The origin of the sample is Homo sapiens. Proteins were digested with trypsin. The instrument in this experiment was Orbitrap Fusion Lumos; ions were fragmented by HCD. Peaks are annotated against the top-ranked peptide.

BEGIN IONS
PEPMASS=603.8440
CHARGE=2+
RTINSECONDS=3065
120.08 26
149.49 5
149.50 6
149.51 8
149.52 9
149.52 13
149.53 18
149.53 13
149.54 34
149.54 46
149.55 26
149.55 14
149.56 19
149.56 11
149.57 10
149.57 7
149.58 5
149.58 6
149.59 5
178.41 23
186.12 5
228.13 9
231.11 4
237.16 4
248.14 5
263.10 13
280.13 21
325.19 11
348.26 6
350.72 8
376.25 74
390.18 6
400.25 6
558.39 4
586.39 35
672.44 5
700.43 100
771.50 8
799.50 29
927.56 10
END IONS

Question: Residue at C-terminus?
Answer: Asparagine (N)

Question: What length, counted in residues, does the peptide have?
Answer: Residue count: 8.

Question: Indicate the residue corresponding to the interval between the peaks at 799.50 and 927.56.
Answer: For a gap of 128.06, the match is glutamine (Q), with residue mass 128.06.

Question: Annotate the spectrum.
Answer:
120.08,F immonium
228.13,internal-LN
263.10,y(2)-NH3+
280.13,y(2)+
325.19,internal-PLN
348.26,a(1)+
376.25,b(1)+
390.18,y(3)-H2O+
558.39,a(3)+
586.39,b(3)+
672.44,a(4)+
700.43,b(4)+
771.50,a(5)+
799.50,b(5)+
927.56,b(6)+

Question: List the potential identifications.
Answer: (+304.21)-APLNVQFN (98%)

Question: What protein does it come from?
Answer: Filamin-B (FLNB, O75369), residues 878 to 885.